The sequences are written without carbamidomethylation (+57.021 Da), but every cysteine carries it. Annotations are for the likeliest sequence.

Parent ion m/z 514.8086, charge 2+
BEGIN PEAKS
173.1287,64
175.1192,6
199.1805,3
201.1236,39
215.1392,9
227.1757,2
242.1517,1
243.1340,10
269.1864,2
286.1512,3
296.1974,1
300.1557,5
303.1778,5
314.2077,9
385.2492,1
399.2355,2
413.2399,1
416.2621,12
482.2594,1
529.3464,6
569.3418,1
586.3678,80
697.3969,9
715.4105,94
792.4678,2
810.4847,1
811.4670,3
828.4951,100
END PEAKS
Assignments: {"y1": 175.1192, "y2": 303.1778, "y3": 416.2621, "y4": 529.3464, "y5": 586.3678, "y6": 715.4105, "y7": 828.4951, "b2": 201.1236, "b3": 314.2077, "y2-NH3": 286.1512, "y3-NH3": 399.2355, "y5-NH3": 569.3418, "y6-H2O": 697.3969, "y7-H2O": 810.4847, "y7-NH3": 811.4670, "b3-H2O": 296.1974, "b5-H2O": 482.2594, "a2": 173.1287, "int(LL-CO)": 199.1805, "int(LE-CO)": 215.1392, "int(LL)": 227.1757, "int(LQ)": 242.1517, "int(LE)": 243.1340, "int(LEG)": 300.1557, "int(LLEG)": 413.2399}
Best hit: SLLEGLLQR (99%)
Mods: none
Elemental formula: C45H81N13O14
Intensity explained: 99%
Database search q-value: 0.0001
Order not shown by the fragments: S1-L2

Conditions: The study covers Spodoptera frugiperda and Trichoplusia ni. Conditions of this sample: strain: High Five; material: cells; extract: tryptic peptides, high pH reversed-phase prefractionated; method: MaxQuant Andromeda peak list, HCD FTMS. The peptides come from proteins digested with trypsin. Multiply charged fragments may be listed at their singly charged m/z, since the data were charge-deconvoluted.